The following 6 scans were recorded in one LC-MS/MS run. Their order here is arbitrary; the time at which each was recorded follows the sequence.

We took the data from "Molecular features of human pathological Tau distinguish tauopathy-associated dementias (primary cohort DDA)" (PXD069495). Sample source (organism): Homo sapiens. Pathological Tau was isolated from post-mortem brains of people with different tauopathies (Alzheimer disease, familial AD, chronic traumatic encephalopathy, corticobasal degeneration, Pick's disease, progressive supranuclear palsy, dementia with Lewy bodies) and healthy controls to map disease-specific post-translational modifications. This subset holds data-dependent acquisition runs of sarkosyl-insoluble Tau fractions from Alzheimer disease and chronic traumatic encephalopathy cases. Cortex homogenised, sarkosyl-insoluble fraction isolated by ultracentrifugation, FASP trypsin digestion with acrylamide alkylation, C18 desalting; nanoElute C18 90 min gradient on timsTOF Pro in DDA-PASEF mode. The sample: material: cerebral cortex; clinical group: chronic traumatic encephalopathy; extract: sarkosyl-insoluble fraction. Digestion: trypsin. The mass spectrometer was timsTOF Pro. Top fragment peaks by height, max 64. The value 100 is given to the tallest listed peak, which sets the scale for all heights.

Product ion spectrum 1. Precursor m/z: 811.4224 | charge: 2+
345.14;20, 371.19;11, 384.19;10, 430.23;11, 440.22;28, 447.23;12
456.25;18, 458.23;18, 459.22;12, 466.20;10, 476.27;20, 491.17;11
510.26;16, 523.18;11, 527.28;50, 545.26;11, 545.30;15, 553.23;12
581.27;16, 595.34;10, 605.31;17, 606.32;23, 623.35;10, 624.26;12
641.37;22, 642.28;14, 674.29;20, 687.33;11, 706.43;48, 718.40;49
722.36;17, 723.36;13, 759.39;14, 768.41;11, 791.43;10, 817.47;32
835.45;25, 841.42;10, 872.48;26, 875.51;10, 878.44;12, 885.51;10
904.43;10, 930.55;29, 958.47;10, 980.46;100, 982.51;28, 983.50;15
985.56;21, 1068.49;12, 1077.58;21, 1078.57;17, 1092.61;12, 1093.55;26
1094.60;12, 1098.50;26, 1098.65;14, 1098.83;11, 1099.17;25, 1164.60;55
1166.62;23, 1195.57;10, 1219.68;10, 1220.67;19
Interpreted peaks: 476.27 = y4+ | 605.31 = y5+ +E | 718.40 = y6+ +L | 817.47 = y7+ +V | 930.55 = y8+ +L | 1077.58 = y9+ +M(+15.99) | 1164.60 = y10+ +S | 345.14 = b4+ | 458.23 = b5+ +L | 545.26 = b6+ +S | 904.43 = b9+ +M(+15.99)LV | 759.39 = y14-NH3++ | 440.22 = b5-H2O+ | 674.29 = b7-H2O+ | 430.23 = a5+ | 371.19 = internal AADL
Proposed peptide: SAADLSM(+15.99)LVLESLEK, 99%
Eluted at 94.3 min

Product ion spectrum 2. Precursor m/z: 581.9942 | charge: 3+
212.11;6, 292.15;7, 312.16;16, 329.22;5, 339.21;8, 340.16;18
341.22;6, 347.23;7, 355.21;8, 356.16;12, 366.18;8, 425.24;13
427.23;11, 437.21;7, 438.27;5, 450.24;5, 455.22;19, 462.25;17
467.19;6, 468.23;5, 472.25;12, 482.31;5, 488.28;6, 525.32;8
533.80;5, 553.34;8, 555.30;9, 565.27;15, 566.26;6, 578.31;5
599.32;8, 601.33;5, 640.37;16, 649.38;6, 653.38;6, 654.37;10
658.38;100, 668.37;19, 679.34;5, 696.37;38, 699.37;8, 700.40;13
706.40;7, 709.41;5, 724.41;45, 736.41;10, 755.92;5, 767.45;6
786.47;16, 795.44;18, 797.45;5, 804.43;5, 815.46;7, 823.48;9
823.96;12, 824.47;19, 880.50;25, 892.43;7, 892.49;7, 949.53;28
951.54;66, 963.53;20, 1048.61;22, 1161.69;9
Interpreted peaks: 347.23 = y3+ +LSK | 462.25 = y4+ +D | 658.38 = y6+ +PV | 786.47 = y7+ +K | 949.53 = y8+ +Y | 1048.61 = y9+ +V | 1161.69 = y10+ +I | 823.96 = y16++ | 356.16 = b5+ | 455.22 = b6+ +V | 696.37 = b8+ +QI | 795.44 = b9+ +V | 699.37 = b14++ | 755.92 = b15++ +L | 329.22 = y3-H2O+ | 640.37 = y6-H2O+ | 437.21 = b6-H2O+ | 565.27 = b7-H2O+ | 566.26 = b7-NH3+ | 679.34 = b8-NH3+ | 427.23 = a6+ | 668.37 = a8+ | 341.22 = internal VQI | 425.24 = internal PVDL | 488.28 = internal VYKP | 824.47 = y16++ iso1
Proposed peptide: PGGGSVQIVYKPVDLSK, 99%
Eluted at 48.8 min

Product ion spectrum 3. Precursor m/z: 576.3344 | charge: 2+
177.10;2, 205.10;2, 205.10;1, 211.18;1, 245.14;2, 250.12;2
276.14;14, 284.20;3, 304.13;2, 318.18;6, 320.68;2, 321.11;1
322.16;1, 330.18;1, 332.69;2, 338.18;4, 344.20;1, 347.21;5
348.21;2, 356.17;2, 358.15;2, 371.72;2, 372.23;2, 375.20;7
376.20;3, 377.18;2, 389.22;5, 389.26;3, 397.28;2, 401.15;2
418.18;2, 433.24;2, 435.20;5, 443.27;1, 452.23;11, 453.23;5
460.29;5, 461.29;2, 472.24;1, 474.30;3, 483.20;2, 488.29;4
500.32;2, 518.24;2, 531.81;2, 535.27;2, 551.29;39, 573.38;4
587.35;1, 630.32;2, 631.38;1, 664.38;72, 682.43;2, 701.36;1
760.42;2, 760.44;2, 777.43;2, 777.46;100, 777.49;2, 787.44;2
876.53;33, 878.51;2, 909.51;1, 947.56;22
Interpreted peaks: 338.18 = y2+ +YR | 452.23 = y3+ +N | 551.29 = y4+ +V | 664.38 = y5+ +L | 332.69 = y5++ | 777.46 = y6+ +L | 876.53 = y7+ +V | 947.56 = y8+ +A | 205.10 = b2+ +GF | 276.14 = b3+ +A | 375.20 = b4+ +V | 488.29 = b5+ +L | 435.20 = y3-NH3+ | 760.44 = y6-NH3+ | 682.43 = b7-H2O+ | 177.10 = a2+ | 460.29 = a5+ | 284.20 = internal AVL | 318.18 = internal FAV | 377.18 = internal VNY | 397.28 = internal AVLL
Proposed peptide: GFAVLLVNYR, 99%
Eluted at 73.1 min

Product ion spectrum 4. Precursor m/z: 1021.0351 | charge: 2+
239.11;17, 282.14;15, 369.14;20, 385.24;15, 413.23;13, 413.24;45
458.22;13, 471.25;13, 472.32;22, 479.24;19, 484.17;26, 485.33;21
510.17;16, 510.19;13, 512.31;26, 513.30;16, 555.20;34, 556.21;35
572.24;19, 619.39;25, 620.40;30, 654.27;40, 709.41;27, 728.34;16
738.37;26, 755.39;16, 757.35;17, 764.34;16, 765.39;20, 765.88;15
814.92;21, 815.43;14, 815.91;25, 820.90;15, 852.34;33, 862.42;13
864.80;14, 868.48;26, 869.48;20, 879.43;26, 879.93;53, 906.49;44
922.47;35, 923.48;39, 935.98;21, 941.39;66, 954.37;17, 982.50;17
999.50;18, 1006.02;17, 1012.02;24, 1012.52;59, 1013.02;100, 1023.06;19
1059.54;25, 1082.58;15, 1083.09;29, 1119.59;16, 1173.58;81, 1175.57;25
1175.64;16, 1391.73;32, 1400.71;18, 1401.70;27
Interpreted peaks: 472.32 = y4+ | 619.39 = y5+ +F | 922.47 = y7+ +C(+71.04)E | 1059.54 = y8+ +H | 1173.58 = y9+ +N | 1400.71 = y11+ +NL | 765.39 = y12++ +E | 814.92 = y13++ +V | 879.43 = y14++ +E | 935.98 = y15++ +I | 413.24 = b4+ | 512.31 = b5+ +V | 755.39 = b7+ +EN | 868.48 = b8+ +L | 1119.59 = b10+ +NH | 820.90 = b14++ | 738.37 = b7-NH3+ | 385.24 = a4+ | 1012.02 = prec-H2O++ | 1012.52 = prec-NH3++ | 471.25 = internal IEVE | 479.24 = internal NLNH | 555.20 = internal NHC(+71.04)E | 879.93 = y14++ iso1 | 923.48 = y7+ iso1 | 1013.02 = prec-NH3++ iso1 | 1401.70 = y11+ iso1
Proposed peptide: GIIEVENLNHC(+71.04)EFALLR, 99%
Eluted at 79.8 min

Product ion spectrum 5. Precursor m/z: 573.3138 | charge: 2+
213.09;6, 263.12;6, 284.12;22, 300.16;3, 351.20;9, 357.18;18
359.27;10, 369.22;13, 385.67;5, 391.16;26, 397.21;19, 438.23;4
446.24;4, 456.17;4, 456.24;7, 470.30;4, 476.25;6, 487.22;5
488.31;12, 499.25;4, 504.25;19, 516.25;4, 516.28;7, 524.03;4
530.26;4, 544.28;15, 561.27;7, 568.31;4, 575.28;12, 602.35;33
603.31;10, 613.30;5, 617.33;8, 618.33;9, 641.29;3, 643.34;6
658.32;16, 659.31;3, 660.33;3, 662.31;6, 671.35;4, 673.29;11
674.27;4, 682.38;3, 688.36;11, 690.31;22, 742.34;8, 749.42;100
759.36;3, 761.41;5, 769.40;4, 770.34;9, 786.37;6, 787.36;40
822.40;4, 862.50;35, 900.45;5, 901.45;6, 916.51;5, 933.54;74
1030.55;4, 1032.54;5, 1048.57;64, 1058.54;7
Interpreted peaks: 359.27 = y3+ +LVK | 488.31 = y4+ +E | 602.35 = y5+ +N | 749.42 = y6+ +F | 862.50 = y7+ +L | 933.54 = y8+ +A | 1048.57 = y9+ +D | 284.12 = b3+ +PDA | 397.21 = b4+ +L | 544.28 = b5+ +F | 658.32 = b6+ +N | 787.36 = b7+ +E | 900.45 = b8+ +L | 470.30 = y4-H2O+ | 916.51 = y8-NH3+ | 1030.55 = y9-H2O+ | 641.29 = b6-NH3+ | 770.34 = b7-NH3+ | 369.22 = a4+ | 516.28 = a5+ | 300.16 = internal DAL | 357.18 = internal NEL | 391.16 = internal FNE | 446.24 = internal ALFN | 456.24 = internal NELV | 504.25 = internal LFNE
Proposed peptide: PDALFNELVK, 99%
Eluted at 97.5 min

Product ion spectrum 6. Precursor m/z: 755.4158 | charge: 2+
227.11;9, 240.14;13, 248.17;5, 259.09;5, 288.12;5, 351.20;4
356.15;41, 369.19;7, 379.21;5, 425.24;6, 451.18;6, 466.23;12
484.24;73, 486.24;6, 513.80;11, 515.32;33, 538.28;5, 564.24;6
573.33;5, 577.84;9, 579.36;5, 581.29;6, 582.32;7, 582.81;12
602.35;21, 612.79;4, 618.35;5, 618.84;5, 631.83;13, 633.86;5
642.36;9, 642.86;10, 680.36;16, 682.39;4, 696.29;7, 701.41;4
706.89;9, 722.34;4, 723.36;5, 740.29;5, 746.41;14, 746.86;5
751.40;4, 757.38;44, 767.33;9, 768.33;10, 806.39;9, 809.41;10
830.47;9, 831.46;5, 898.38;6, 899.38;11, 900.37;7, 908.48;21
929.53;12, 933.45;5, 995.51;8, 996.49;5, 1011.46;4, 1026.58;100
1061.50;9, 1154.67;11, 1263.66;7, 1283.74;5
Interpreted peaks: 515.32 = y5+ | 602.35 = y6+ +S | 701.41 = y7+ +V | 830.47 = y8+ +E | 929.53 = y9+ +V | 1026.58 = y10+ +P | 513.80 = y10++ | 1154.67 = y11+ +K | 577.84 = y11++ | 1283.74 = y12+ +E | 642.36 = y12++ | 706.89 = y13++ +E | 356.15 = b3+ +PEE | 484.24 = b4+ +K | 581.29 = b5+ +P | 680.36 = b6+ +V | 809.41 = b7+ +E | 908.48 = b8+ +V | 995.51 = b9+ +S | 631.83 = b12++ +PAV | 633.86 = y12-NH3++ | 466.23 = b4-H2O+ | 746.41 = prec-H2O++ | 259.09 = internal EE | 425.24 = internal PVEV | 642.86 = y12++ iso1
Proposed peptide: PEEKPVEVSPAVTK, 99%
Eluted at 34.8 min